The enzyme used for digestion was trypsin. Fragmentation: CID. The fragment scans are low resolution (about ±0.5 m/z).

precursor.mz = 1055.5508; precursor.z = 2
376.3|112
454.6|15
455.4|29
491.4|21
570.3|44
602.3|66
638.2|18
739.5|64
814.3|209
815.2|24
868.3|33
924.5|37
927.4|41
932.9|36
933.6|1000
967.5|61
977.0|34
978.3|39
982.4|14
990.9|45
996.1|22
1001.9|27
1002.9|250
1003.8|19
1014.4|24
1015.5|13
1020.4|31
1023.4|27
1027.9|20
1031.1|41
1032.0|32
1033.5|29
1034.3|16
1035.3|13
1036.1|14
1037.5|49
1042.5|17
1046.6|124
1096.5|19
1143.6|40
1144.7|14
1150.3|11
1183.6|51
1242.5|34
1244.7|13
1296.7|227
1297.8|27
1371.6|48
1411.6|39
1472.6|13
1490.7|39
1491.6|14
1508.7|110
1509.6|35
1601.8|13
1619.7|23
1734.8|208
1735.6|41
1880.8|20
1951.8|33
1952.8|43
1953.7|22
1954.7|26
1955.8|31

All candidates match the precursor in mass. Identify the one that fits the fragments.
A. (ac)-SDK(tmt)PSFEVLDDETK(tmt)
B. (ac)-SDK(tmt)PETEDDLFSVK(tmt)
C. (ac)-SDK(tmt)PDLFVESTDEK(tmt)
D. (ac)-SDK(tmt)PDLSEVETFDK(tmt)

D

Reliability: 0.99
Ions assigned: y1 376.3, y2 491.4, b3 602.3, y4 739.5, b5 814.3, b5 isotope 815.2, y5 868.3, y12-H2O++ 924.5, b6 927.4, y12++ 933.6, y6 967.5, b7 1014.4, b7 isotope 1015.5, prec-H2O++ 1046.6, b8 1143.6, b8 isotope 1144.7, y8 1183.6, b9 1242.5, y9 1296.7, y9 isotope 1297.8, b10 1371.6, y10 1411.6, b11 1472.6, y11-H2O 1490.7, y11-H2O isotope 1491.6, y11 1508.7, y11 isotope 1509.6, b12-H2O 1601.8, b12 1619.7, b13 1734.8, b13 isotope 1735.6